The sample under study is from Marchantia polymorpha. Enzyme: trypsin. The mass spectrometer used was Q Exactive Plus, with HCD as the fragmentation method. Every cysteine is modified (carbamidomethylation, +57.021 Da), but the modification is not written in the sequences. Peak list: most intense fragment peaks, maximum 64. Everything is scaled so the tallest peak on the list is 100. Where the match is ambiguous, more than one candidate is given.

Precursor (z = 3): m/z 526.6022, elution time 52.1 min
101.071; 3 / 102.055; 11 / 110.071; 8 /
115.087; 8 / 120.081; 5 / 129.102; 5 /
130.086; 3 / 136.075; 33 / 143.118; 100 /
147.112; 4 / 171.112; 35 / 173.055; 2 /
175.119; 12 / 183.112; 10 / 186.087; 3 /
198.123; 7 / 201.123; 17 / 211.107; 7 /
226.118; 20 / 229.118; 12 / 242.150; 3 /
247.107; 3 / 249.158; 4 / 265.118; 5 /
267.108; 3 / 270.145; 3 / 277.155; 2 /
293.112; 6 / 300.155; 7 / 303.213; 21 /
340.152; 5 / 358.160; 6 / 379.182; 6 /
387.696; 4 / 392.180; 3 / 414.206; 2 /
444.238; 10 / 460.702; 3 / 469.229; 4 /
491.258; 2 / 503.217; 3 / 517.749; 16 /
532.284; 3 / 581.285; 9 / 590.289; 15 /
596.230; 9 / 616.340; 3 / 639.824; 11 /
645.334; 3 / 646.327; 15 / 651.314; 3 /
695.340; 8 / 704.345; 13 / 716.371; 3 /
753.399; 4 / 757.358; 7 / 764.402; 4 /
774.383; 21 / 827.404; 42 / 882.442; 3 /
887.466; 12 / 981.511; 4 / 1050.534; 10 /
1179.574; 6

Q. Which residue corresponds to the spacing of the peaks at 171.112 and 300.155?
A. Spacing 129.043 -> glutamate (E), residue mass 129.043.

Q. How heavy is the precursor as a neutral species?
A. 1576.785 Da, from (m/z − 1.00728) × 3.

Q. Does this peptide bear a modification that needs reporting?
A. Nope.

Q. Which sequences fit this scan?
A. GIEVEYLQNNDKR
Probability: 99%
Also possible: none

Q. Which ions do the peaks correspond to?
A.
101.071 Q immonium
102.055 E immonium
136.075 Y immonium
143.118 a2+
171.112 b2+
175.119 y1+
201.123 int. EV-CO
211.107 int. EV-H2O
229.118 int. EV
242.150 int. LQ
249.158 int. YL-CO
265.118 int. EY-CO
277.155 int. YL
293.112 int. EY
300.155 b3+
303.213 y2+
340.152 int. EVE-H2O
358.160 int. EVE
379.182 y6-NH3++
387.696 y6++
392.180 int. VEY
444.238 y7++
532.284 y4+
581.285 y9-H2O++
590.289 y9++
639.824 y10++
646.327 y5+
695.340 y11-H2O++
704.345 y11++
757.358 y6-NH3+
774.383 y6+
887.466 y7+
1050.534 y8+
1179.574 y9+

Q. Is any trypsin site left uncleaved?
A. The peptide has 1, after K12.

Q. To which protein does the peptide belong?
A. C-terminal of Roc (COR) domain-containing protein (Mp_4g13180, A0AAF6B9F7), residues 578 to 590; it is shared, with other genes numbering 5.

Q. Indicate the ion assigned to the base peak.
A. m/z 143.118 is labelled a2+, which refers to the first 2 residues (GI), charge 1+, minus CO.

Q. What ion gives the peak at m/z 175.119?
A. It is y1+ at m/z 175.119: the last residue (R), charge 1+.